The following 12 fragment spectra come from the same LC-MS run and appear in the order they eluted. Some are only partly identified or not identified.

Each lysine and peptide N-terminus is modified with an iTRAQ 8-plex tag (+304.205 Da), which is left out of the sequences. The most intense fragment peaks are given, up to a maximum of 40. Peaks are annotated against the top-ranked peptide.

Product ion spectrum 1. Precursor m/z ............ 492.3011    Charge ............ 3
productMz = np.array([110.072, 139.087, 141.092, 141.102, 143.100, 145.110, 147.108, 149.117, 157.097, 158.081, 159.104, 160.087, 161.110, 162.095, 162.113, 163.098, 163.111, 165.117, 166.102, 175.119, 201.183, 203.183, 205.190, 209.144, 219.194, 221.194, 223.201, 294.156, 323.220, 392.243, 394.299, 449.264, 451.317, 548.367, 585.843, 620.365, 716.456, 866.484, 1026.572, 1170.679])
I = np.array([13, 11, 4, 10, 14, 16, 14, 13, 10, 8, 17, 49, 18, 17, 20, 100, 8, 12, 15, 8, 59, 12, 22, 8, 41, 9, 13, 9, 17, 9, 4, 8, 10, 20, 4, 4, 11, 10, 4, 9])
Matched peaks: 451.317: y(1) +K, 548.367: y(2) +P, 716.456: y(4) +PA, 392.243: b(1) +S, 449.264: b(2) +G
Suggested sequence: SGPGRPAPK (confidence 0.90)
Modifications: only the fixed ones; Mass error: -4.2 ppm; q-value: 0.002; Source protein: High mobility group protein B2 (A0A3Q1GD44); Precursor neutral mass: 1473.881 Da; Residues whose order the peaks leave open: P3-R5, P6-A7

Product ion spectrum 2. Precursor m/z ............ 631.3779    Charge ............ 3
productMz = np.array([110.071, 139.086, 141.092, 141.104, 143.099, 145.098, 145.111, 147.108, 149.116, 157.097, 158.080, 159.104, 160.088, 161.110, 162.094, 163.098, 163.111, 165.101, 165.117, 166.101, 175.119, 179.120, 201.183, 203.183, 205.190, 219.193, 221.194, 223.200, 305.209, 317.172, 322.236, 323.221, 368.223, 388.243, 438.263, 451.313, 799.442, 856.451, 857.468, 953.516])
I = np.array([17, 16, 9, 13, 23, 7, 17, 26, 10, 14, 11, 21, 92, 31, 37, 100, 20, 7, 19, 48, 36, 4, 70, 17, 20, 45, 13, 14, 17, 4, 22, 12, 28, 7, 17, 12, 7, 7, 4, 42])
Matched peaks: 175.119: y(1) +R, 799.442: y(8), 856.451: y(9) +G, 953.516: y(10) +P
Suggested sequence: TKTPGPGAQSALR (confidence 0.90)
Modifications: only the fixed ones; Mass error: +1.0 ppm; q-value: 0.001; Source protein: Small ribosomal subunit protein uS11 (A0A3Q1HYF2); Precursor neutral mass: 1891.112 Da; Residues whose order the peaks leave open: T1-T3, P6-L12

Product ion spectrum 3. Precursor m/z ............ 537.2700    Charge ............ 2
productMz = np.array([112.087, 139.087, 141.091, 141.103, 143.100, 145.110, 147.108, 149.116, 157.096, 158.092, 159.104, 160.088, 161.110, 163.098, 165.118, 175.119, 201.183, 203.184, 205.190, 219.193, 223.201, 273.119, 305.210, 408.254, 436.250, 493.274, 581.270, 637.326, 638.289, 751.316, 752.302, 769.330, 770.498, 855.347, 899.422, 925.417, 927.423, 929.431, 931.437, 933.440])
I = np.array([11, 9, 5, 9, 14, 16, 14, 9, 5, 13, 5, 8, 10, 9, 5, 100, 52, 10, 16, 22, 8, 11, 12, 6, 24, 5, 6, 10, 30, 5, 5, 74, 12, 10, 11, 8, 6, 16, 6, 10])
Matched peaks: 175.119: y(1) +R, 581.270: y(5), 638.289: y(6) +G, 436.250: b(1) +M, 493.274: b(2) +G, 637.326: b(4) +SG, 899.422: b(6) +FD, 158.092: y(1)-NH3, 273.119: y(2)-NH3, 408.254: a(1), 112.087: immonium R-NH3, 305.210: intact tag
Suggested sequence: MGSGFDR (confidence 0.99)
Modifications: only the fixed ones; Mass error: -2.2 ppm; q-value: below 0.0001; Precursor neutral mass: 1072.525 Da; Residues whose order the peaks leave open: S3-G4, F5-D6

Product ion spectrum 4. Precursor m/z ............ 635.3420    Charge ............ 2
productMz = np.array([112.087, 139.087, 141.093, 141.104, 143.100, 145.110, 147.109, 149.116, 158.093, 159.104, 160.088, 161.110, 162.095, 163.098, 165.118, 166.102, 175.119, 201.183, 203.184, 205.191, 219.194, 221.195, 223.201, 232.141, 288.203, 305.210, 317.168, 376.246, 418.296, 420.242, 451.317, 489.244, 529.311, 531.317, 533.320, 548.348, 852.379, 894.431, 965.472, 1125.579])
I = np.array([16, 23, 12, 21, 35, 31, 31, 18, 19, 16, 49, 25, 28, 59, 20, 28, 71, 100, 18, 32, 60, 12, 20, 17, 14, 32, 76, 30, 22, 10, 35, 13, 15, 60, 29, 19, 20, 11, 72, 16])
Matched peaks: 175.119: y(1) +R, 232.141: y(2) +G, 489.244: y(5) +AGE, 894.431: y(8) +LYE, 376.246: b(1) +A, 158.093: y(1)-NH3, 112.087: immonium R-NH3
Suggested sequence: ALYEAGEGR (confidence 0.90)
Modifications: only the fixed ones; Mass error: +2.1 ppm; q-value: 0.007; Source protein: Annexin (A0A3Q1FNU8); Precursor neutral mass: 1268.669 Da; Residues whose order the peaks leave open: L2-E4, A5-E7

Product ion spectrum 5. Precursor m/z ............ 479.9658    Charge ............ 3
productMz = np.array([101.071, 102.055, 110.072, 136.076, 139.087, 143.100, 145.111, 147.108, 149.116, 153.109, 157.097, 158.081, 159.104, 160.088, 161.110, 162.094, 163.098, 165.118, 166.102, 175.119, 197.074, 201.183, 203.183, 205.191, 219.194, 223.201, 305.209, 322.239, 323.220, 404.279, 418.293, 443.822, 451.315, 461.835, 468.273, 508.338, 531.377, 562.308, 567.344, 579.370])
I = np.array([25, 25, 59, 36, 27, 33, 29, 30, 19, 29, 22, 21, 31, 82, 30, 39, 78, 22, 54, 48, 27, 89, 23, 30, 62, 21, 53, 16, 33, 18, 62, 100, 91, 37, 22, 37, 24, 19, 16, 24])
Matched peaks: 451.315: y(1) +K, 508.338: y(2) +G, 579.370: y(3) +A, 418.293: b(1) +L, 531.377: b(2) +I, 101.071: immonium Q, 102.055: immonium E, 305.209: intact tag
Suggested sequence: LIQEAAGK (confidence 0.98)
Modifications: only the fixed ones; Mass error: -3.9 ppm; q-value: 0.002; Precursor neutral mass: 1436.876 Da; Residues whose order the peaks leave open: Q3-A5

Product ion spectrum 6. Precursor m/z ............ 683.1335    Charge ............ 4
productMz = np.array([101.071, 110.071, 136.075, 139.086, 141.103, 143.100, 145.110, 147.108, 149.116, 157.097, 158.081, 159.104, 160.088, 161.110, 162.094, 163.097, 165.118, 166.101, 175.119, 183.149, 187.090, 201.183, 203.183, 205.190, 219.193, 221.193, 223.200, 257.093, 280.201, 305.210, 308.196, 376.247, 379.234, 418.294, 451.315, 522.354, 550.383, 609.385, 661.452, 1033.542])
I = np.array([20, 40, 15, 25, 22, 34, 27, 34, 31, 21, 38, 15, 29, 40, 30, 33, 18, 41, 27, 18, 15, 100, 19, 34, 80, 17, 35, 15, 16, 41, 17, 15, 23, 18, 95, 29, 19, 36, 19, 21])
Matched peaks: 451.315: y(1) +K, 522.354: y(2) +A, 609.385: y(3) +S, 1033.542: b(6), 101.071: immonium Q, 110.071: immonium H, 305.210: intact tag
Suggested sequence: QTFTHNPLQQTPPIAAASAK (confidence 0.60)
Precursor neutral mass: 2728.505 Da

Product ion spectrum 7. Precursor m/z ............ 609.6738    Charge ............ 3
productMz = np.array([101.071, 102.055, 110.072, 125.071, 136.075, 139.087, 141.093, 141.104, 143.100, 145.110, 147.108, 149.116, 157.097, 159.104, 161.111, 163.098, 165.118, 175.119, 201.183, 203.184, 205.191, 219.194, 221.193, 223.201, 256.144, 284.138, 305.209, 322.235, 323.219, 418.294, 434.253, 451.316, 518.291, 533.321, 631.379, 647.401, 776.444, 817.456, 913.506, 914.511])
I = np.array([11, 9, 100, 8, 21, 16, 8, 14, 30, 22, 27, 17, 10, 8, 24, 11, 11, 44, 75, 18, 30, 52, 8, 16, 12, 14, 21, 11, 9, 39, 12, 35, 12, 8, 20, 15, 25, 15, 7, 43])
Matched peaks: 175.119: y(1) +R, 518.291: y(4) +LTE, 631.379: y(5) +L, 817.456: y(6) +W, 914.511: y(7) +P, 418.294: b(1) +L, 647.401: b(3) +TQ, 776.444: b(4) +E, 913.506: b(5) +H, 101.071: immonium Q, 102.055: immonium E, 110.072: immonium H
Suggested sequence: LTQEHPWLLTER (confidence 0.99)
Modifications: only the fixed ones; Mass error: +0.1 ppm; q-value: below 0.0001; Precursor neutral mass: 1826.000 Da; Residues whose order the peaks leave open: T2-Q3, L9-E11

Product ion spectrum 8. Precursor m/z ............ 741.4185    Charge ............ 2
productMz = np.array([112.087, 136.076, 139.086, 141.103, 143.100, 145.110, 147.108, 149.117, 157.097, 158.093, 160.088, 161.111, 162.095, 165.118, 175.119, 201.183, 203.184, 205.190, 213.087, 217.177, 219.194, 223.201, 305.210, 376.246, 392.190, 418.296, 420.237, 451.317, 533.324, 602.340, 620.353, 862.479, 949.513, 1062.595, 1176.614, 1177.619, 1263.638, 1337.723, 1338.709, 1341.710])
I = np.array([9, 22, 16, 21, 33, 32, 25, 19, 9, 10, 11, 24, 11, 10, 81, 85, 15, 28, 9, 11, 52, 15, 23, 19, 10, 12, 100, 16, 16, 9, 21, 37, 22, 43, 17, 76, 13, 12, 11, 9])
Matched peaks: 175.119: y(1) +R, 862.479: y(8), 949.513: y(9) +S, 1062.595: y(10) +L, 420.237: b(1) +D, 533.324: b(2) +L, 620.353: b(3) +S, 158.093: y(1)-NH3, 392.190: y(3)-NH3, 602.340: b(3)-H2O, 112.087: immonium R-NH3, 136.076: immonium Y
Suggested sequence: DLSPLATAYAR (confidence 0.90)
Modifications: only the fixed ones; Mass error: +2.2 ppm; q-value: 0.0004; Precursor neutral mass: 1480.822 Da; Residues whose order the peaks leave open: P4-A10

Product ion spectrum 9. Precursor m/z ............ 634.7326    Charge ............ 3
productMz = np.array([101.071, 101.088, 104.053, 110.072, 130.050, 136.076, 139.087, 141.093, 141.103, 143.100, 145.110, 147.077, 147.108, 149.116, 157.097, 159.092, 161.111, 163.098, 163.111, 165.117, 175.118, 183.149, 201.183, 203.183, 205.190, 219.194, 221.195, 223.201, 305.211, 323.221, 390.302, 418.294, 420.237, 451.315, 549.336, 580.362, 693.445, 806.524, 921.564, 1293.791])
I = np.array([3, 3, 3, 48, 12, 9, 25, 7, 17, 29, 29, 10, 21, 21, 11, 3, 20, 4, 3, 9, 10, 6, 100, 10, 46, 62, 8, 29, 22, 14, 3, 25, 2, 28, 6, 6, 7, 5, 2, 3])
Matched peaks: 451.315: y(1) +K, 580.362: y(2) +E, 693.445: y(3) +L, 806.524: y(4) +I, 921.564: y(5) +D, 418.294: b(1) +I, 549.336: b(2) +M, 390.302: a(1), 104.053: immonium M, 305.211: intact tag
Suggested sequence: IMKDILEK (confidence 0.90)
Modifications: only the fixed ones; Mass error: -1.5 ppm; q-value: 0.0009; Precursor neutral mass: 1901.176 Da; Residues whose order the peaks leave open: none

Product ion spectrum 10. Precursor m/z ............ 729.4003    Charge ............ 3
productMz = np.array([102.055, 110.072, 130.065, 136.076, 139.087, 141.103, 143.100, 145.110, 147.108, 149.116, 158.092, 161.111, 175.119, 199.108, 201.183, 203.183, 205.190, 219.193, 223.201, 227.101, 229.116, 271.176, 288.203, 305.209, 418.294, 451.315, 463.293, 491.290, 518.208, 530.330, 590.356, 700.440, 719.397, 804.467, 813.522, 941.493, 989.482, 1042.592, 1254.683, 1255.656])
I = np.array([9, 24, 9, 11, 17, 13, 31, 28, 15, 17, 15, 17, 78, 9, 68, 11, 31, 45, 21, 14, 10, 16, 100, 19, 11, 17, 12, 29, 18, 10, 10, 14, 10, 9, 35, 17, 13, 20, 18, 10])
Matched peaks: 175.119: y(1) +R, 288.203: y(2) +L, 530.330: y(4) +IE, 700.440: y(6) +AV, 813.522: y(7) +L, 1042.592: y(9) +ND, 1254.683: y(11) +PD, 491.290: b(1) +W, 590.356: b(2) +V, 719.397: b(3) +E, 158.092: y(1)-NH3, 271.176: y(2)-NH3, 941.493: b(14)-NH3++, 463.293: a(1), 229.116: internal VE, 102.055: immonium E
Suggested sequence: WVEGRPDNDLAVIELR (confidence 0.99)
Modifications: only the fixed ones; Mass error: -0.3 ppm; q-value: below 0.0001; Source protein: Protein Z, vitamin K-dependent plasma glycoprotein a (A0A3Q1GUW6); Precursor neutral mass: 2185.179 Da; Residues whose order the peaks leave open: G4-R5, P6-D7, N8-D9, A11-V12, I13-E14

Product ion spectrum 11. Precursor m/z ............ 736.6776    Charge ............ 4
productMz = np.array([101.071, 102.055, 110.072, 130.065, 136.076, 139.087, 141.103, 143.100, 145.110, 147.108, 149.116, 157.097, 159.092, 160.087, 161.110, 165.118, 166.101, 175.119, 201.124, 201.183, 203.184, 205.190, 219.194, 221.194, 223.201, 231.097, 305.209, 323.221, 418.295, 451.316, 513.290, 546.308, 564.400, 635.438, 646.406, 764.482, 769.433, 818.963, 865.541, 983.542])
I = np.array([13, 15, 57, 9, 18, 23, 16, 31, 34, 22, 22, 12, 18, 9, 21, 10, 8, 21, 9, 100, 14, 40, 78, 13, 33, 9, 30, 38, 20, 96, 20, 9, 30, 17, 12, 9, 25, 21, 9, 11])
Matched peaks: 451.316: y(1) +K, 564.400: y(2) +I, 635.438: y(3) +A, 764.482: y(4) +E, 865.541: y(5) +T, 769.433: b(8)++, 513.290: b(8)+++, 818.963: b(9)++ +V, 546.308: b(9)+++, 983.542: b(12)++ +LTD, 101.071: immonium Q, 102.055: immonium E, 110.072: immonium H, 305.209: intact tag
Suggested sequence: KTAHSFEQVLTDITEAIK (confidence 0.90)
Modifications: only the fixed ones; Mass error: -1.1 ppm; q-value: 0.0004; Precursor neutral mass: 2942.681 Da; Residues whose order the peaks leave open: K1-Q8, L10-D12

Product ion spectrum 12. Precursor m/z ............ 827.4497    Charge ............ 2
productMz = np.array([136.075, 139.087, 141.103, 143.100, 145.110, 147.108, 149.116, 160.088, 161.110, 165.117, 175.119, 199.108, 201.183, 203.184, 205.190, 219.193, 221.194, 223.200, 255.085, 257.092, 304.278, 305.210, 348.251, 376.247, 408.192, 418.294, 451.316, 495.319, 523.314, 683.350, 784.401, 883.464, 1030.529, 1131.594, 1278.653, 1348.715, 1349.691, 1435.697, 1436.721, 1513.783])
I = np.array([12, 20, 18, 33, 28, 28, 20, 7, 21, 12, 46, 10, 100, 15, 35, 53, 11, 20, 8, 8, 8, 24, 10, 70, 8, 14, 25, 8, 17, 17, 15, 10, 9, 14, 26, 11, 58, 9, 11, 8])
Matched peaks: 175.119: y(1) +R, 683.350: y(5), 784.401: y(6) +T, 883.464: y(7) +V, 1030.529: y(8) +F, 1131.594: y(9) +T, 1278.653: y(10) +F, 376.247: b(1) +A, 523.314: b(2) +F, 348.251: a(1), 495.319: a(2), 408.192: internal PYF, 136.075: immonium Y, 305.210: intact tag
Suggested sequence: AFTFVTPYFTR (confidence 0.99)
Modifications: only the fixed ones; Mass error: -1.3 ppm; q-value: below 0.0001; Source protein: Plexin-A1 (A0A3Q1G4R9); Precursor neutral mass: 1652.885 Da; Residues whose order the peaks leave open: P7-T10

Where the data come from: The material is from Acanthochromis polyacanthus. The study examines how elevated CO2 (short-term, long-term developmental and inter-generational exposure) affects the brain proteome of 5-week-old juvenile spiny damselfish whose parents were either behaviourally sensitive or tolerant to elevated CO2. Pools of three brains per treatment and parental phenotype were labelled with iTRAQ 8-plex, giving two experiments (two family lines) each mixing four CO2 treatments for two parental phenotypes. Whole brain proteins from AllPrep flow-through, acetone precipitated, urea lysis, trypsin digestion, Sep-Pak desalting, iTRAQ 8-plex labelling of pooled samples, SCX fractionation into 15 fractions, nanoLC-MS/MS on Q Exactive HF, positive mode, top-10 HCD, three technical replicates. Experimental condition: material: whole brain; time: juvenile, 5 weeks old; extract: protein, tryptic peptides, SCX fractionated; mixed channels: control and elevated CO2 (short-term, long-term, inter-generational) for sensitive and tolerant parental phenotypes. Peptides were generated by digestion with trypsin. Tandem mass spectra were obtained on Q Exactive HF.